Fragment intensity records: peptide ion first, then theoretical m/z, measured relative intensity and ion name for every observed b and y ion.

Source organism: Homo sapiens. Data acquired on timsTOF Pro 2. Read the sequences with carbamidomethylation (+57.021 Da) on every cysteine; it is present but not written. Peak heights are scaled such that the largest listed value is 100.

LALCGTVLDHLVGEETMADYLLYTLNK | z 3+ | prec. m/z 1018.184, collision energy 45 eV
298.213 (int. 100) = b3
475.287 (int. 32) = y4
597.321 (int. 58) = b11 2+
638.351 (int. 28) = y5
739.887 (int. 76) = b14 2+
864.519 (int. 58) = y7
1142.609 (int. 38) = y9
1344.687 (int. 13) = y11
1574.777 (int. 29) = y13

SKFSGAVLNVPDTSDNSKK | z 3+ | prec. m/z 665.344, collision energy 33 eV
362.240 (int. 29) = y3
363.203 (int. 17) = b3
395.727 (int. 53) = b8 2+
447.712 (int. 52) = y8 2+
450.235 (int. 64) = b4
496.238 (int. 78) = y9 2+
578.293 (int. 40) = b6
659.336 (int. 85) = y12 2+
677.362 (int. 100) = b7
702.362 (int. 53) = b14 2+
779.389 (int. 28) = y7
889.950 (int. 33) = y17 2+
894.416 (int. 54) = y8
904.489 (int. 63) = b9
991.469 (int. 47) = y9
1003.557 (int. 58) = b10
1403.717 (int. 13) = b14

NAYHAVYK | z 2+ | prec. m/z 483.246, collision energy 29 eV
310.176 (int. 100) = y2
409.245 (int. 97) = y3
480.282 (int. 46) = y4
486.210 (int. 22) = b4
557.247 (int. 49) = b5
617.341 (int. 50) = y5
656.315 (int. 61) = b6
780.404 (int. 34) = y6

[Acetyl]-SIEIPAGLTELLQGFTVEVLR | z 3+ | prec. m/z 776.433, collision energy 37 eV
243.134 (int. 83) = b2
372.177 (int. 77) = b3
516.314 (int. 19) = y4
581.335 (int. 100) = y10 2+
615.382 (int. 98) = y5
920.520 (int. 19) = y8
922.020 (int. 60) = y17 2+
978.562 (int. 65) = y18 2+
1048.579 (int. 48) = y9

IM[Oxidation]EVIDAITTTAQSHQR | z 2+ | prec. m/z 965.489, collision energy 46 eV
303.178 (int. 81) = y2
390.169 (int. 100) = b3
440.236 (int. 56) = y3
489.238 (int. 55) = b4
527.268 (int. 46) = y4
602.322 (int. 67) = b5
655.327 (int. 36) = y5
717.349 (int. 31) = b6
726.364 (int. 22) = y6
788.386 (int. 44) = b7
827.412 (int. 44) = y7
928.460 (int. 20) = y8
1002.518 (int. 24) = b9
1029.507 (int. 79) = y9
1142.591 (int. 23) = y10
1213.628 (int. 50) = y11
1328.655 (int. 37) = y12
1441.739 (int. 74) = y13
1627.800 (int. 10) = b15
1669.850 (int. 10) = y15

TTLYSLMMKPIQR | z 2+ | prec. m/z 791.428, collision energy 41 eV
303.178 (int. 51) = y2
316.187 (int. 50) = b3
416.262 (int. 12) = y3
479.250 (int. 100) = b4
513.314 (int. 53) = y4
566.282 (int. 22) = b5
641.409 (int. 74) = y5
679.366 (int. 11) = b6
772.450 (int. 48) = y6
810.407 (int. 11) = b7
903.490 (int. 69) = y7
1016.574 (int. 39) = y8
1103.606 (int. 69) = y9
1266.670 (int. 13) = y10
1379.754 (int. 12) = y11

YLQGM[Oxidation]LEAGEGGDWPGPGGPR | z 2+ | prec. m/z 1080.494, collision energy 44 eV
540.289 (int. 37) = y6
637.342 (int. 49) = y7
722.354 (int. 34) = b6
823.421 (int. 90) = y8
922.434 (int. 40) = b8
1052.491 (int. 38) = y11
1165.519 (int. 19) = b11
1238.555 (int. 62) = y13
1309.592 (int. 35) = y14
1438.635 (int. 35) = y15
1551.719 (int. 100) = y16

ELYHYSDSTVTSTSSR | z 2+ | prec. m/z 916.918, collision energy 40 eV
349.183 (int. 40) = y3
450.231 (int. 33) = y4
537.263 (int. 18) = y5
543.256 (int. 100) = b4
638.310 (int. 52) = y6
706.320 (int. 37) = b5
737.379 (int. 16) = y7
793.352 (int. 60) = b6
908.378 (int. 31) = b7
925.458 (int. 31) = y9
995.411 (int. 17) = b8
1040.485 (int. 19) = y10
1096.458 (int. 24) = b9
1127.517 (int. 34) = y11
1195.527 (int. 18) = b10
1290.581 (int. 69) = y12
1296.574 (int. 57) = b11
1427.640 (int. 8) = y13